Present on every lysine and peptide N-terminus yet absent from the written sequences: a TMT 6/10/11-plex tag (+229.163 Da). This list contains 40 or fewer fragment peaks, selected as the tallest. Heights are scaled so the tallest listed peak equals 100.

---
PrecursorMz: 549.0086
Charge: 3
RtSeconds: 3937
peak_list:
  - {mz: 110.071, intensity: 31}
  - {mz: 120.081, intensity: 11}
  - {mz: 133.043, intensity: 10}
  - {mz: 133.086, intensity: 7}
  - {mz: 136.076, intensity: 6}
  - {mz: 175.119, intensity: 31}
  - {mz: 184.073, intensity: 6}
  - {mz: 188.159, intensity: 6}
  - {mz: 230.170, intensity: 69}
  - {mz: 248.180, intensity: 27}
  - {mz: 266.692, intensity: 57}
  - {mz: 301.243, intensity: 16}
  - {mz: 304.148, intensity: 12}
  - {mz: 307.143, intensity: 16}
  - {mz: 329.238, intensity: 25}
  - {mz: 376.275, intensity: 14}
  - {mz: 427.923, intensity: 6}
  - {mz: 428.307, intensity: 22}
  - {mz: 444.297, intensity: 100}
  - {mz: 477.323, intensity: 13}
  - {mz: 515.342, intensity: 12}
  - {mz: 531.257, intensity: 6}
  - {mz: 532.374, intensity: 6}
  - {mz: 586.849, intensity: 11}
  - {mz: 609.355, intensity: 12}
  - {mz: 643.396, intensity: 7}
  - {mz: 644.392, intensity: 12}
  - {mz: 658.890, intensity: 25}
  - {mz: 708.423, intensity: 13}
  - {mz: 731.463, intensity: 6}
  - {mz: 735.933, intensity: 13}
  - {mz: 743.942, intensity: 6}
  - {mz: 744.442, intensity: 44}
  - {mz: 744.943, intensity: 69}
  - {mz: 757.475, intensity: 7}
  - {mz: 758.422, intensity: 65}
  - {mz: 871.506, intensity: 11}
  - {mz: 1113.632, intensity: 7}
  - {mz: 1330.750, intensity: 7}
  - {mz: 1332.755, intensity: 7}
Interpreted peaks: 175.119: y1 +R, 532.374: y2 +K, 266.692: y2^2, 444.297: y5^2 +LLE, 609.355: y8^2 +SQD, 658.890: y9^2 +V, 329.238: b1 +V, 428.307: b2 +V, 515.342: b3 +S, 643.396: b4 +Q, 758.422: b5 +D, 871.506: b6 +L, 1113.632: b8 +LE, 644.392: y3-NH3, 757.475: y4-NH3, 301.243: a1, 230.170: whole tag
Top candidate: VVSQDLLEKR, probability 0.99
Mods: only the fixed ones; Chemical formula: C67[13C]8H131N17[15N]2O21; Theoretical neutral mass: 1643.9976 Da; Precursor error: +3.9 ppm; Matched intensity: 58%; Backbone bonds with an ion: 8 of 9; Protein: Uncharacterized protein (PF3D7_1013300, Q8IJR2); Species: Plasmodium falciparum; Observed mass: 1644.004 Da; Residues the ladder does not order: L7-E8

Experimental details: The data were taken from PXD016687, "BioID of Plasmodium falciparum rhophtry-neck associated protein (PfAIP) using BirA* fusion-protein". The sample material stems from Plasmodium falciparum. Schizont-stage infected erythrocytes purified, lysed; streptavidin pull-down of biotinylated proteins, on-bead trypsin digestion, TMT6plex labelling and pooling; nanoLC C18 (HSS T3), Q Exactive Plus, positive DDA. Recorded for this sample: material: schizont-infected erythrocytes; genotype: PfAIP-2xFKBP-GFP with mCherry-FRB-BirA* ligase; extract: streptavidin enrichment of biotinylated proteins; method: TMT labelling, nanoLC-MS/MS Q Exactive Plus, positive DDA; mixed samples: rapalog-treated and untreated. Peptides were generated by digestion with trypsin.